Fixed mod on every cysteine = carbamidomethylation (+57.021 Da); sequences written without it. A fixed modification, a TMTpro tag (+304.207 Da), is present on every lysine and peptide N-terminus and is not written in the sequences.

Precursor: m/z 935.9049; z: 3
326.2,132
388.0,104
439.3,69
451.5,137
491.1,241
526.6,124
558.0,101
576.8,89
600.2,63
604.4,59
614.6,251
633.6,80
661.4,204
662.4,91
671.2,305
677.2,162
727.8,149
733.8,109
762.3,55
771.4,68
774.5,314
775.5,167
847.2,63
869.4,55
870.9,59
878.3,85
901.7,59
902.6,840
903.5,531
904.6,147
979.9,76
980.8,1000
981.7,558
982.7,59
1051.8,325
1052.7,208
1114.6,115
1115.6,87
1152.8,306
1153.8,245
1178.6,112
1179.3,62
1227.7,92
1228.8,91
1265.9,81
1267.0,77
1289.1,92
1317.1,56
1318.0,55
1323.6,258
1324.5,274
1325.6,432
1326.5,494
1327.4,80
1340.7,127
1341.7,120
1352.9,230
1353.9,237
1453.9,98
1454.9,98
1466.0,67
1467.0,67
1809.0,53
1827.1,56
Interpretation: GNAGGIQPDLLISLTAPKK (high)
Mods: only the fixed ones
Elemental formula: C108[13C]21H220N26[15N]6O35
Monoisotopic mass: 2804.6945 Da
Share of listed intensity explained: 74%
Cleavages seen: 13 of 18
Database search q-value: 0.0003
Protein: NAD(P)H-hydrate epimerase (NAXE, Q8NCW5)
Measured neutral mass: 2804.693 Da
Assigned peaks: 388.0 -> b6^2, 451.5 -> y1, 491.1 -> y3^2, 526.6 -> y4^2, 558.0 -> b9^2, 604.4 -> b4, 614.6 -> b10^2, 633.6 -> y6^2, 661.4 -> b5, 662.4 -> b5 13C, 671.2 -> b11^2, 677.2 -> y7^2, 727.8 -> b12^2, 733.8 -> y8^2, 762.3 -> b13-H2O^2, 774.5 -> b6, 775.5 -> b6 13C, 878.3 -> b15^2, 902.6 -> b7, 903.5 -> b7 13C, 980.8 -> y3, 981.7 -> y3 13C, 1051.8 -> y4, 1052.7 -> y4 13C, 1114.6 -> b9, 1115.6 -> b9 13C, 1152.8 -> y5, 1153.8 -> y5 13C, 1178.6 -> b18^2, 1227.7 -> b10, 1265.9 -> y6, 1267.0 -> y6 13C, 1340.7 -> b11, 1341.7 -> b11 13C, 1352.9 -> y7, 1353.9 -> y7 13C, 1453.9 -> b12, 1454.9 -> b12 13C, 1466.0 -> y8, 1467.0 -> y8 13C, 1809.0 -> b16-NH3

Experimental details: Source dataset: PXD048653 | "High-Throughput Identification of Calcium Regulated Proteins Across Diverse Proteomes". The sample was obtained from Homo sapiens. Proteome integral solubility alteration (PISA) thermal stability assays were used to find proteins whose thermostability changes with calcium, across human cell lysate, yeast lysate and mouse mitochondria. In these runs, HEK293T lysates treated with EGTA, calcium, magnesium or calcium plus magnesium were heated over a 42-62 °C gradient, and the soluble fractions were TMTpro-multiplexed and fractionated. Recorded for this sample: strain: HEK293T; material: cell lysate, soluble fraction after heating; treatment: thermal gradient 42-62 °C (PISA); fraction: 3. Digestion protease: trypsin. For these measurements the instrument was Orbitrap Eclipse and fragmentation was done by CID. Fragments were measured at unit resolution, so match them within 0.5 m/z.